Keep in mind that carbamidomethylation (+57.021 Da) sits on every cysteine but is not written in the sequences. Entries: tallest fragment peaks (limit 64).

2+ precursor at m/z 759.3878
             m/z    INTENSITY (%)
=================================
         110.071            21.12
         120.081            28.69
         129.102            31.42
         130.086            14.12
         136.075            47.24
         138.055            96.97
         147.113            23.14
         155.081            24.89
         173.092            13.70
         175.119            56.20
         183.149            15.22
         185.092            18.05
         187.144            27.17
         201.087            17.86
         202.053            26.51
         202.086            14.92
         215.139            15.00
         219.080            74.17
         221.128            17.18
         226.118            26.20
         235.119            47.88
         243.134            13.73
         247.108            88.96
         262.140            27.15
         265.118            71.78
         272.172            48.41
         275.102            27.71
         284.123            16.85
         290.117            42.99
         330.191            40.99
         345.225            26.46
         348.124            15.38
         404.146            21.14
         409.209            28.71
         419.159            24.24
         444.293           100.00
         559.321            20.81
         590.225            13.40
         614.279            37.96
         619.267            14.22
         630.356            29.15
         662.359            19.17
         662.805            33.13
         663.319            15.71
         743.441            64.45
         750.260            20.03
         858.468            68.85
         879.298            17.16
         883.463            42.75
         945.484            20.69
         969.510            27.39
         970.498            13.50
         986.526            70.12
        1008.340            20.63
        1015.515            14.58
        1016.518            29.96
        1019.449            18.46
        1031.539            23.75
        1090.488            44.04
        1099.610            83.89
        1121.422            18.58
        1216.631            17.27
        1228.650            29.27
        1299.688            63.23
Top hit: AM[Oxidation]AELQDLADVGLR (confident, 99%)
Calculated mass: 1516.7555 Da
Precursor error: +3.6 ppm
Bonds covered: 11 of 13
Protein match: HTH-type transcriptional regulator MmpR5 (mmpR5, I6Y8F7)
Protein positions: 110-123
Precursor neutral mass: 1516.761 Da
Order not shown by the fragments: A1-M2, G12-L13
Marked peaks:
| m/z | ion |
|---|---|
| 155.08 | b2-CH4SO |
| 175.12 | y1 |
| 219.08 | b2 |
| 226.12 | b3-CH4SO |
| 290.12 | b3 |
| 345.23 | y3 |
| 348.12 | internal M[Oxidation]AE |
| 419.16 | b4 |
| 444.29 | y4 |
| 559.32 | y5 |
| 630.36 | y6 |
| 743.44 | y7 |
| 858.47 | y8 |
| 986.53 | y9 |
| 1099.61 | y10 |
| 1228.65 | y11 |
| 1299.69 | y12 |

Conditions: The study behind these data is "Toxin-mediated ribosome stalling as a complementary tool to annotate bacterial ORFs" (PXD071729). The analysed material came from Mycobacterium tuberculosis H37Rv. Proteins were cut into peptides with trypsin. MS used: Orbitrap Eclipse.